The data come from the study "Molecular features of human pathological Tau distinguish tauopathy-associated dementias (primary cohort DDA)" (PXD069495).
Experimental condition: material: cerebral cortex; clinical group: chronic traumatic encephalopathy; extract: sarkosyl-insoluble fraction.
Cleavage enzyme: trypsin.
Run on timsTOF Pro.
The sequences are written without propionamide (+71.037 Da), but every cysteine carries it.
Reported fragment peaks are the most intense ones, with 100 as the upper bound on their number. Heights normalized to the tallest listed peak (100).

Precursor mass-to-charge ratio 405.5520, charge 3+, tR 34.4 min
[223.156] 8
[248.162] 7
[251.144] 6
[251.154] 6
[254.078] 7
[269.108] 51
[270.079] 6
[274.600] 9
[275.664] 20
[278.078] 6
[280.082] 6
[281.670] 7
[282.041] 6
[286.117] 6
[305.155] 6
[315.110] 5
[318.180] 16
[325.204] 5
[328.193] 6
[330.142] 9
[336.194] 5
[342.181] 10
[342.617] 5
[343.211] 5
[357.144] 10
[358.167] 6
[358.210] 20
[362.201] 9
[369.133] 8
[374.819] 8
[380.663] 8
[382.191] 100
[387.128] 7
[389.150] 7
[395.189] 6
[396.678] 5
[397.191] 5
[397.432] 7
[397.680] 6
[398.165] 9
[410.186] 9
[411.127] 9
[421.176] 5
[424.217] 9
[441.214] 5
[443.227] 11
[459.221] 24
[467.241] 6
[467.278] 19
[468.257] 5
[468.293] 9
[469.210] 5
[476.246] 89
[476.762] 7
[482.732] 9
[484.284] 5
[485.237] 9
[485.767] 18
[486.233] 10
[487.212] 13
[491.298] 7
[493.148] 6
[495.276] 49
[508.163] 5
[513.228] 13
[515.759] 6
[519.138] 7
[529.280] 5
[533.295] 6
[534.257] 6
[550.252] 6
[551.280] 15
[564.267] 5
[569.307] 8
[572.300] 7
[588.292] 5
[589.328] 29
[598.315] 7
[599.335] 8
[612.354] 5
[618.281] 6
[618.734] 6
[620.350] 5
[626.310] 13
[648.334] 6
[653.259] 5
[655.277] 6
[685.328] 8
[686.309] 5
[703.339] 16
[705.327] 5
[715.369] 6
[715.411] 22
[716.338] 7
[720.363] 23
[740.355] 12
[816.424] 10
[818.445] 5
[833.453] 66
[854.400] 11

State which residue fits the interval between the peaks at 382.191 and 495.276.
The interval measures 113.085 and matches leucine or isoleucine (L/I), residue mass 113.084.

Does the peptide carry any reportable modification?
No, nothing to report.

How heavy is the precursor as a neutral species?
It is 1213.634 Da, since (m/z − 1.00728) × 3 gives that value.

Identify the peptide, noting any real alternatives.
IMHLMINNTK
Reliability: very strong
Next best: none close

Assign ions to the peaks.
248.162	y2
269.108	MH internal
330.142	NNT internal
362.201	y3
382.191	b3
443.227	INNT internal
459.221	y4-17
467.278	a4
476.246	y4
476.762	y8-18^2+
485.767	y8^2+
495.276	b4
513.228	MHLM internal
551.280	y9^2+
572.300	y5-17
589.328	y5
598.315	a5
626.310	b5
703.339	y6-17
720.363	y6
816.424	y7-17
833.453	y7

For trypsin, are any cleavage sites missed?
No site was missed.